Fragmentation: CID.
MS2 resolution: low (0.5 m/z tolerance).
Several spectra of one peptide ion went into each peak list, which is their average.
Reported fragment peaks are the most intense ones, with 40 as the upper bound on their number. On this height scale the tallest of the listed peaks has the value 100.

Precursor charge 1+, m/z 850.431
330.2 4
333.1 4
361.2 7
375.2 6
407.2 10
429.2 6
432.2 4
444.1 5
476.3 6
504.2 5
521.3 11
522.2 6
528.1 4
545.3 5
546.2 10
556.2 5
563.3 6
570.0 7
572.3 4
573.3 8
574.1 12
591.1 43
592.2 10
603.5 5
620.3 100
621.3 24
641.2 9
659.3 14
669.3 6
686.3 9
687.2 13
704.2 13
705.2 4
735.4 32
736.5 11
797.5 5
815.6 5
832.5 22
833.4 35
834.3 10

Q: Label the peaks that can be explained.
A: y3 = 407.2, y4 = 521.3, y5 = 620.3, y6 = 735.4, b5 = 591.1, b6 = 704.2, b6-18 = 686.3, p-18 = 832.5, p-17 = 833.4, b5+i = 592.2, y5+i = 621.3, b6+i = 705.2, y6+i = 736.5

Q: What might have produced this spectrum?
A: DDVNFLK, probability 99%